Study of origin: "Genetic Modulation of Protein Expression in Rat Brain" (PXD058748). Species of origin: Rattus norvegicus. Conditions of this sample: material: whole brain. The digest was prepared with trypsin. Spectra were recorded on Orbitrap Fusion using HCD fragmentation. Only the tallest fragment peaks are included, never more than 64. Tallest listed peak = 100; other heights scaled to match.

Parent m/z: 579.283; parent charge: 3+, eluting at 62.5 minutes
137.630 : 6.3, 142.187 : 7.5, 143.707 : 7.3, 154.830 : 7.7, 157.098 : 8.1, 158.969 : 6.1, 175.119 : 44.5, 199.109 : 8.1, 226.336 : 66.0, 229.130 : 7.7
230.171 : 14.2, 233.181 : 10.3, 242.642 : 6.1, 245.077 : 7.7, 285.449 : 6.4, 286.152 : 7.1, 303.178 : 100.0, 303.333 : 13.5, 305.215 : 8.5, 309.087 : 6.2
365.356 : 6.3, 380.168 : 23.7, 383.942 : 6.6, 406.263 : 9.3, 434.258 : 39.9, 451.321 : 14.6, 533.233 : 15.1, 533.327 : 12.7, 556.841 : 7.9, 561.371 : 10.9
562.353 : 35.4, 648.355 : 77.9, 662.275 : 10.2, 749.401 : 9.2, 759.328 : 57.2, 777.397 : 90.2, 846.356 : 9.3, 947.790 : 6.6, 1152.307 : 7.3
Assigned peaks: 175.119 y1; 303.178 y2; 533.233 y4; 662.275 y5; 759.328 y6; 380.168 y6++; 846.356 y7; 434.258 b1; 533.327 b2; 648.355 b3; 777.397 b4; 286.152 y2-NH3; 406.263 a1; 749.401 a4; 245.077 internal DE; 305.215 intact tag
Best match: [TMTpro]-EVDEISPEDDQR
Estimated probability: 99%
Calculated monoisotopic mass: 1734.8233 Da
Matched intensity: 65%
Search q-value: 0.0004
From protein: RNA-binding protein 15 (Rbm15, M0R3Z8)
Position in protein: 359-370